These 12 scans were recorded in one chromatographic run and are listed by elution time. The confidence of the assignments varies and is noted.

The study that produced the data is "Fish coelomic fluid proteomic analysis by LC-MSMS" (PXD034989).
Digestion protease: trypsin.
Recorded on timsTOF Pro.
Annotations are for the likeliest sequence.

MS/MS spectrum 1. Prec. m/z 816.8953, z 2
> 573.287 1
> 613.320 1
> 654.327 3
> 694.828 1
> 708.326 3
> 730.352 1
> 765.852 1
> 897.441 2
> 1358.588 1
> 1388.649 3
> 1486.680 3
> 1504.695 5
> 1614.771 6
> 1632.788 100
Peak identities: 573.287 is b5+ | 654.327 is y5+ | 708.326 is b11++ | 897.441 is y7+ | 1486.680 is b12+ | 1504.695 is y12+ | 1632.788 is p+
Proposed peptides:
1) KSVEEYKDC[+57.0215]YLAK, strong
Error: -6.4 ppm
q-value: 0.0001

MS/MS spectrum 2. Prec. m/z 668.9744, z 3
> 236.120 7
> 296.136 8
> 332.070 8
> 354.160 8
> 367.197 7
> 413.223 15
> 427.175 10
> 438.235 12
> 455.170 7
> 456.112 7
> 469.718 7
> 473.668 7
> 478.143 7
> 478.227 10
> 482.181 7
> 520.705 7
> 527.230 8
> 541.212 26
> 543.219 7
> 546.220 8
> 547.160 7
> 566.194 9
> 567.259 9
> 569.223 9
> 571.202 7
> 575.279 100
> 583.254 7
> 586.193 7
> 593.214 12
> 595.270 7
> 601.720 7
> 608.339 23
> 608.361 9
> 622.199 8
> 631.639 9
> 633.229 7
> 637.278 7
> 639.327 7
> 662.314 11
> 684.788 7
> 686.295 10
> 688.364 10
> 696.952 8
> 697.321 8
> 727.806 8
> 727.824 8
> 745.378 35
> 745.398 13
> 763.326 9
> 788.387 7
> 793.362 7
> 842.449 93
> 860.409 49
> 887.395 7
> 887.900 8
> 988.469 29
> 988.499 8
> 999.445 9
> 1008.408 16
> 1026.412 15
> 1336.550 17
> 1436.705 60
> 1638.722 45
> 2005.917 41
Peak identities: 367.197 is y3+ | 438.235 is y4+ | 455.170 is internal MADH | 482.181 is internal HPC[+57.0215]S | 608.339 is y6+ | 639.327 is internal PHGIAY | 727.806 is b13++ | 745.398 is y7+ | 842.449 is y8+ | 1008.408 is b9-H2O+ | 1026.412 is b9+ | 1436.705 is y13+ | 1638.722 is b15+
Proposed peptides:
1) NMADHPC[+57.0215]SIHPHGIAYGK, weak
2) NMADHPC[+57.0215]SLHPHGIAYGK, weak

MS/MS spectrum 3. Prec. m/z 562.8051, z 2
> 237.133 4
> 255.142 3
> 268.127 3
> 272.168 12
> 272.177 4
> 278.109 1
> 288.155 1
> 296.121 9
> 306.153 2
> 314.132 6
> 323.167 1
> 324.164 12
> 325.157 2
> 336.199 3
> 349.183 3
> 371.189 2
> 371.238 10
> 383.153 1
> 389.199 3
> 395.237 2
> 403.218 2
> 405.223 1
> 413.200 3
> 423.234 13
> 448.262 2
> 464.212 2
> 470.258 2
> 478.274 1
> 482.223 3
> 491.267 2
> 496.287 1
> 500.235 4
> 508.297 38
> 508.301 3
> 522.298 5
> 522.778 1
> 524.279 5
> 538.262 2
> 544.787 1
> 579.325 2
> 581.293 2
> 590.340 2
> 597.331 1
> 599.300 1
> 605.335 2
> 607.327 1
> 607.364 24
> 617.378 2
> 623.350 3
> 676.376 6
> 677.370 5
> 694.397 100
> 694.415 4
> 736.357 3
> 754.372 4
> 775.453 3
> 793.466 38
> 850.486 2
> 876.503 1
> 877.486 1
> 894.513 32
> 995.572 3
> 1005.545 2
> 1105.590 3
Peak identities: 237.133 is internal VH | 255.142 is y2-NH3+ | 272.168 is y2+ | 288.155 is internal TVS | 306.153 is internal SVH-H2O | 314.132 is b3-H2O+ | 324.164 is internal SVH | 336.199 is internal VHV | 371.238 is y3+ | 389.199 is internal TTVS | 413.200 is b4-H2O+ | 423.234 is internal VSVH | 491.267 is y4-NH3+ | 500.235 is b5-H2O+ | 508.301 is y4+ | 590.340 is y5-NH3+ | 599.300 is b6-H2O+ | 607.364 is y5+ | 677.370 is y6-NH3+ | 694.397 is y6+ | 736.357 is b7-H2O+ | 754.372 is b7+ | 775.453 is y7-H2O+ | 793.466 is y7+ | 876.503 is y8-H2O+ | 877.486 is y8-NH3+ | 894.513 is y8+ | 995.572 is y9+
Proposed peptides:
1) ETTVSVHVPR, very strong
Error: -2.6 ppm
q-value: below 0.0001

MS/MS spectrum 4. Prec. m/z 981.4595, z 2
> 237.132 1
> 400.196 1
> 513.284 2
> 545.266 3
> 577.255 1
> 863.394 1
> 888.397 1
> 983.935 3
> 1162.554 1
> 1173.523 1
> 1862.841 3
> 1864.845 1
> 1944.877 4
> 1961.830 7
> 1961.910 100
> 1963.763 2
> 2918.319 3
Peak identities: 237.132 is b2+ | 400.196 is b3+ | 513.284 is b4+ | 545.266 is y5+ | 863.394 is y15++ | 888.397 is b7+ | 1173.523 is b10+ | 1862.841 is y16+ | 1961.910 is p+
Proposed peptides:
1) VHYLC[+57.0215]QSGLDMLGPSER, strong
Error: -4.6 ppm
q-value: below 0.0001

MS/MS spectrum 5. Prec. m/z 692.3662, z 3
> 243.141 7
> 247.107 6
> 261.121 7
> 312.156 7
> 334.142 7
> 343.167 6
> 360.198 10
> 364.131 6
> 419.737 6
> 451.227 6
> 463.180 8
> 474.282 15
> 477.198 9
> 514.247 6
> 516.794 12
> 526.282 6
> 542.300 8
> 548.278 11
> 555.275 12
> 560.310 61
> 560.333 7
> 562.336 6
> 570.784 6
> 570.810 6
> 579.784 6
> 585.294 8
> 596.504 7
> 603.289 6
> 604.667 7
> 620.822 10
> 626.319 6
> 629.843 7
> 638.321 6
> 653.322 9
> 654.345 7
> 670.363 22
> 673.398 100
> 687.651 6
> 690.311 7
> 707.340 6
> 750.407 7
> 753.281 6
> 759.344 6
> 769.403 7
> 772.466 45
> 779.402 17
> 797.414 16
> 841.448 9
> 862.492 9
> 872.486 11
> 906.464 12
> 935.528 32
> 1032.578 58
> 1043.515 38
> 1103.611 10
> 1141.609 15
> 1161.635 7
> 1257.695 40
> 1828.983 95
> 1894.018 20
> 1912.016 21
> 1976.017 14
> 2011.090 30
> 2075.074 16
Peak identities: 247.107 is b2+ | 261.121 is internal PY | 334.142 is b3+ | 343.167 is y3-NH3+ | 360.198 is y3+ | 463.180 is b4+ | 477.198 is internal M[+15.9949]SEL | 516.794 is y9++ | 542.300 is y5-H2O+ | 560.310 is y5+ | 570.784 is b11++ | 673.398 is y6+ | 690.311 is b6+ | 750.407 is y14++ | 772.466 is y7+ | 935.528 is y8+ | 1032.578 is y9+ | 1043.515 is b10+ | 1103.611 is y10+ | 1257.695 is y12+ | 1828.983 is y17+ | 1912.016 is y18-CH4SO+ | 1976.017 is y18+ | 2075.074 is p+
Proposed peptides:
1) VM[+15.9949]SELNKPGAPYVLSLANR, very strong
Error: -5.5 ppm
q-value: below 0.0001

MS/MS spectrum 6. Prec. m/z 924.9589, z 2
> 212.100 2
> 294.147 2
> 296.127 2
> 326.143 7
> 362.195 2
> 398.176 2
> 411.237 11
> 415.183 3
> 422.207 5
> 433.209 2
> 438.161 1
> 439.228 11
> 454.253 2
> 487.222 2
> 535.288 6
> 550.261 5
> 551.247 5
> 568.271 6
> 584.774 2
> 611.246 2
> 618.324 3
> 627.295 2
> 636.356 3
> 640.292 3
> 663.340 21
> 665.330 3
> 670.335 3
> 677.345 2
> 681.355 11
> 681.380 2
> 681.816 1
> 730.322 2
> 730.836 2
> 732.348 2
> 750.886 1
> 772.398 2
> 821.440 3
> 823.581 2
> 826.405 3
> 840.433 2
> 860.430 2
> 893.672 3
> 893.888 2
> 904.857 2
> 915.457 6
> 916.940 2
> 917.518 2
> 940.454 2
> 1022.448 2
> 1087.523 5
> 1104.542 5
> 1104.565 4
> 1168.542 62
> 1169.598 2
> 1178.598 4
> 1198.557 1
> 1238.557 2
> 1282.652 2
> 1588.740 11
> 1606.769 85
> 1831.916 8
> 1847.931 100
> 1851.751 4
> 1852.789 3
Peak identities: 294.147 is y2+ | 326.143 is internal PNN | 422.207 is y3+ | 439.228 is internal IPNN | 535.288 is y4+ | 550.261 is b5-H2O+ | 551.247 is b5-NH3+ | 568.271 is b5+ | 584.774 is y9++ | 681.355 is b6+ | 826.405 is y6+ | 860.430 is y14++ | 940.454 is y7+ | 1104.542 is y9-CH4SO+ | 1168.542 is y9+ | 1606.769 is y13+
Proposed peptides:
1) EIPNNIPMNYQIQM[+15.9949]K, very strong
Error: +6.6 ppm
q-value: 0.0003

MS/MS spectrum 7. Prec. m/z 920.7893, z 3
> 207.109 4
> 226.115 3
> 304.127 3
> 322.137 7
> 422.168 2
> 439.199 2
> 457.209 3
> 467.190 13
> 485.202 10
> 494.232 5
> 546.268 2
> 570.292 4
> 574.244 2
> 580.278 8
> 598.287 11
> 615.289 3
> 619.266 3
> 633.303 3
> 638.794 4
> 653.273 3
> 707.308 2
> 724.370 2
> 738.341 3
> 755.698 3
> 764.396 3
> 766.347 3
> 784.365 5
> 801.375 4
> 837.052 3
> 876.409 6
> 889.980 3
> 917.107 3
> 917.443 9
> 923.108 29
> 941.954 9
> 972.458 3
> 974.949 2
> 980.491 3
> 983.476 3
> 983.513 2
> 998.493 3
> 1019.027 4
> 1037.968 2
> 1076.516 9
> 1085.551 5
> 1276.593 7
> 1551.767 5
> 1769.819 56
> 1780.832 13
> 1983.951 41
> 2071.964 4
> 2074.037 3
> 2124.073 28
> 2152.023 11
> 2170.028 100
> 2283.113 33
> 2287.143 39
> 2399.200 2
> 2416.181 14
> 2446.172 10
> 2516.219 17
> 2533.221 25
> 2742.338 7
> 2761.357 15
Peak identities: 226.115 is b3-H2O+ | 619.266 is b6-H2O+ | 983.513 is y17++ | 1019.027 is y18++ | 1076.516 is b20++ | 1551.767 is y13+ | 2124.073 is y19+ | 2152.023 is b20+ | 2287.143 is y20+ | 2416.181 is y21+
Proposed peptides:
1) GSVTEYSATSILQISADKWNHPNNK, strong
Error: -2.0 ppm
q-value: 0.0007

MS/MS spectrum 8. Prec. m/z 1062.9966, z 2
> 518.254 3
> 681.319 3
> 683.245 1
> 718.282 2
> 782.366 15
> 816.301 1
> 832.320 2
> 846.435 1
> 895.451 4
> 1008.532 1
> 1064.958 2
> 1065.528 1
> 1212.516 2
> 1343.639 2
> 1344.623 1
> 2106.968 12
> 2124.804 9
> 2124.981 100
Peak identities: 518.254 is y4+ | 681.319 is y5+ | 718.282 is b7+ | 782.366 is y6+ | 832.320 is b8+ | 846.435 is y15++ | 895.451 is y7+ | 1008.532 is y8+ | 1212.516 is b12-H2O+ | 1343.639 is b13+ | 2124.981 is p+
Proposed peptides:
1) SC[+57.0215]GENGLNGDLLITYDVER, strong
Error: -0.3 ppm
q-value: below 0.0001

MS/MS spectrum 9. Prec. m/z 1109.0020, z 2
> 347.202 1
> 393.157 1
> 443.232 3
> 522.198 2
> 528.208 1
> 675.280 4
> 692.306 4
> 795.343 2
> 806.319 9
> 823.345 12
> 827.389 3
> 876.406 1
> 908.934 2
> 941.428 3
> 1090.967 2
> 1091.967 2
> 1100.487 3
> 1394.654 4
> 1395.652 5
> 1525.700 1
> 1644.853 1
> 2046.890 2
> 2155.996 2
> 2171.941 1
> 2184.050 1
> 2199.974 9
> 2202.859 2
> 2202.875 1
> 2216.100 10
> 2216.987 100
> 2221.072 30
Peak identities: 347.202 is y3+ | 393.157 is internal MNF | 522.198 is internal EMNF | 528.208 is b5-NH3+ | 675.280 is b6-NH3+ | 692.306 is b6+ | 806.319 is b7-NH3+ | 823.345 is b7+ | 827.389 is y7+ | 941.428 is y8+ | 1100.487 is p-NH3++ | 1394.654 is y12+ | 1395.652 is y12+ isotope | 1525.700 is y13+ | 2046.890 is y17+ | 2216.987 is p+
Proposed peptides:
1) GIEMNFMPENINTYSETAR, strong
Error: +0.7 ppm
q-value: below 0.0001

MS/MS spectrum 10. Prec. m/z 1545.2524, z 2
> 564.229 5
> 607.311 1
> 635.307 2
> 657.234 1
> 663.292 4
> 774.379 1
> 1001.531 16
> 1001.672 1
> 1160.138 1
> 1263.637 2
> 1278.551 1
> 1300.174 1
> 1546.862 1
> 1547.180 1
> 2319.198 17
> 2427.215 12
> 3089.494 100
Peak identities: 564.229 is b5+ | 607.311 is y5+ | 635.307 is a6+ | 663.292 is b6+ | 1001.531 is y9+ | 1263.637 is y23++ | 2427.215 is y22+ | 3089.494 is p+
Proposed peptides:
1) EAEYAVPIQDC[+57.0215]SDIAVDIVPPSLEAM[+15.9949]LK, weak

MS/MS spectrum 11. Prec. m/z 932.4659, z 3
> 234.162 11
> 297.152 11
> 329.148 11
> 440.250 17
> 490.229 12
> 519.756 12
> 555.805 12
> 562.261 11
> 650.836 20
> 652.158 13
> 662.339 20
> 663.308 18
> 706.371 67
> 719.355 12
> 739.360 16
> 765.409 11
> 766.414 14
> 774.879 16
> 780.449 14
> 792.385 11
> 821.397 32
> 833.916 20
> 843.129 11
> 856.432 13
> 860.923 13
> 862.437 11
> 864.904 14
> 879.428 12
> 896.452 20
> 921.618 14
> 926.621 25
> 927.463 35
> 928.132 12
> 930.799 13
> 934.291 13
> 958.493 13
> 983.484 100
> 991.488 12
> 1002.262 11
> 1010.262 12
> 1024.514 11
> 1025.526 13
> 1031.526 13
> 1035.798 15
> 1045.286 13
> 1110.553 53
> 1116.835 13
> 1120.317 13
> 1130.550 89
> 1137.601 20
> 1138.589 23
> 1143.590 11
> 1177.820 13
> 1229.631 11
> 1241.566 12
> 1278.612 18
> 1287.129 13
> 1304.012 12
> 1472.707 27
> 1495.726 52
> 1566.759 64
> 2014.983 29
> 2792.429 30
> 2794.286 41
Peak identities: 440.250 is b4+ | 650.836 is y11++ | 706.371 is y6+ | 765.409 is b7+ | 821.397 is y14-NH3++ | 879.428 is b8-NH3+ | 896.452 is b8+ | 983.484 is y8+ | 1024.514 is b9+ | 1025.526 is b9+ isotope | 1130.550 is y9+ | 1137.601 is b10+ | 1229.631 is y10+ | 1472.707 is y13+ | 1495.726 is b13+ | 1566.759 is b14+
Proposed peptides:
1) QLPTPDIMQLWGDAVFYNPDFISK, strong
Error: +2.9 ppm
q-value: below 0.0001

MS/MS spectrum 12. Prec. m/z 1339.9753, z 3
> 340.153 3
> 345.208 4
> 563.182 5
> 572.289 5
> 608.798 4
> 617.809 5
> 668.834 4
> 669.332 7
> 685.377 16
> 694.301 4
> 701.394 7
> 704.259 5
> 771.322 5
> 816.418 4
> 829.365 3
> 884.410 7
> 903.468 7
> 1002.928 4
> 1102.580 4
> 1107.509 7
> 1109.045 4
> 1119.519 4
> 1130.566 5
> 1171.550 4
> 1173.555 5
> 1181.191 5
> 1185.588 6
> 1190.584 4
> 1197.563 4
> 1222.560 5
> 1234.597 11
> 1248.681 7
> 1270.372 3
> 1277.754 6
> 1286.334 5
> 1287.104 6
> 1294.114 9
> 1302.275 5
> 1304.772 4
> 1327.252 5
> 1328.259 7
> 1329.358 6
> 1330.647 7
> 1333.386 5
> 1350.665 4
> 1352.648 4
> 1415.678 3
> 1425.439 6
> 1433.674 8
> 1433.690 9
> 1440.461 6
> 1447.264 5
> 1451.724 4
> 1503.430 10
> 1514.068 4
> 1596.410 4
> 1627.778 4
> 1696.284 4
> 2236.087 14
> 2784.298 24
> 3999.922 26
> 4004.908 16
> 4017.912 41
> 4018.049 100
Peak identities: 340.153 is b3-H2O+ | 572.289 is b5+ | 608.798 is y12-H2O++ | 617.809 is y12++ | 685.377 is b6+ | 701.394 is y7+ | 816.418 is y8+ | 903.468 is y9+ | 1109.045 is y21-H2O++ | 1119.519 is b10+ | 1190.584 is b11+ | 1234.597 is y12+ | 2784.298 is b25+ | 4017.912 is p+
Proposed peptides:
1) ELDTLISDTMAELSTYSDNLQTQLTPYASDAAGQLNK, weak